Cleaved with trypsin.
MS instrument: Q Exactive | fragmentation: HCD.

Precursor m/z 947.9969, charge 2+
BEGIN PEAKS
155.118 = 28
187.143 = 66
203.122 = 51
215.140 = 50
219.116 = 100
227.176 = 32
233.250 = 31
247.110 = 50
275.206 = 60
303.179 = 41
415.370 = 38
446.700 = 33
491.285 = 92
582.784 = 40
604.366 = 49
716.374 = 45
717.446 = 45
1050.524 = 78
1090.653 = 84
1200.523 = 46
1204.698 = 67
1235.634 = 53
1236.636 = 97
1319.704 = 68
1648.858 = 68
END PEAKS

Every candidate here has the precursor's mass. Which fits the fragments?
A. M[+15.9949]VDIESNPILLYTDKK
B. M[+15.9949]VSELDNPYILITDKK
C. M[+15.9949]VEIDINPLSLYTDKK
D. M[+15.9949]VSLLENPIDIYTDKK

The answer is B, M[+15.9949]VSELDNPYILITDKK.

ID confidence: 99%
Fragment annotation:
275.206  y2 +KK
491.285  y4 +TD
604.366  y5 +I
717.446  y6 +L
1090.653  y9 +PYI
1204.698  y10 +N
1319.704  y11 +D
1648.858  y14 +SEL
247.110  b2 +M[+15.9949]V
219.116  a2
187.143  int(IT-CO)
215.140  int(IT)
227.176  int(IL)